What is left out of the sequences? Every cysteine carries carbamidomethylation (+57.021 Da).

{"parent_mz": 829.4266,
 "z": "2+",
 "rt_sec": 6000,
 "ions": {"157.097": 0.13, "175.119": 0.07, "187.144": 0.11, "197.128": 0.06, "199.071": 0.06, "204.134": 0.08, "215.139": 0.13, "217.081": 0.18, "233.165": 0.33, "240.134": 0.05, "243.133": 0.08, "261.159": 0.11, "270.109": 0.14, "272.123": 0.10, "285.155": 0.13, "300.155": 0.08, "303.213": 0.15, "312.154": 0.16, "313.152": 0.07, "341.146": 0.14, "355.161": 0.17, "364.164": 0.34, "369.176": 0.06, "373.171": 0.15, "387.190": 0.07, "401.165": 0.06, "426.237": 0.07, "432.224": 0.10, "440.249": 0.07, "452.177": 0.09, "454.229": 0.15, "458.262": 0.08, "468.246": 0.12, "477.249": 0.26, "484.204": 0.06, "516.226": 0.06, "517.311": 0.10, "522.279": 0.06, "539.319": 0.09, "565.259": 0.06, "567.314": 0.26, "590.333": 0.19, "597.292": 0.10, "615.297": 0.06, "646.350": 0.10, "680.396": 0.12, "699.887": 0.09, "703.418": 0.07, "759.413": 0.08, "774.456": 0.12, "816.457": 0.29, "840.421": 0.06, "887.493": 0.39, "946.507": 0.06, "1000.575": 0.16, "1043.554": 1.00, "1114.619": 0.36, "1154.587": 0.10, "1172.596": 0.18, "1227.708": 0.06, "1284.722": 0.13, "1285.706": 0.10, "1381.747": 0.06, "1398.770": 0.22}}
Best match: GVDTLEPGDALLICGK (99%)
Calculated mass: 1656.8393 Da | Mass error: -0.4 ppm | Share of listed intensity explained: 46% | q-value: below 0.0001 | Protein match: UDP-N-acetylmuramoyl-L-alanyl-D-glutamate--2,6-diaminopimelate ligase (murE, Q5LU76) | Position in protein: 445-460 | Organism: Ruegeria pomeroyi
Assigned peaks: 204.134 -> y_2, 364.164 -> y_3, 477.249 -> y_4, 590.333 -> y_5, 703.418 -> y_6, 774.456 -> y_7, 946.507 -> y_9, 1043.554 -> y_10, 522.279 -> y_10++, 1172.596 -> y_11, 157.097 -> b_2, 272.123 -> b_3, 373.171 -> b_4, 615.297 -> b_6, 1154.587 -> y_11-H2O, 355.161 -> b_4-H2O, 468.246 -> b_5-H2O, 597.292 -> b_6-H2O, 270.109 -> PGD internal, 300.155 -> DAL internal, 341.146 -> PGDA internal, 454.229 -> PGDAL internal, 567.314 -> PGDALL internal
Further peaks fit a co-eluting peptide: FINGLNLAGIEVDRK, 2+, precursor 829.96. Ions: 261.159 -> b_2, 303.213 -> y_2, 432.224 -> b_4, 517.311 -> y_4, 646.350 -> y_5, 816.457 -> y_7, 887.493 -> y_8, 1000.575 -> y_9, 1114.619 -> y_10, 1227.708 -> y_11, 1284.722 -> y_12, 1398.770 -> y_13

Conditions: The study's record names Alteromonas macleodii and Ruegeria pomeroyi DSS-3. The sample: strain: DSS-3; material: cells; medium: acetate. enzyme=trypsin. Recorded on Orbitrap Fusion.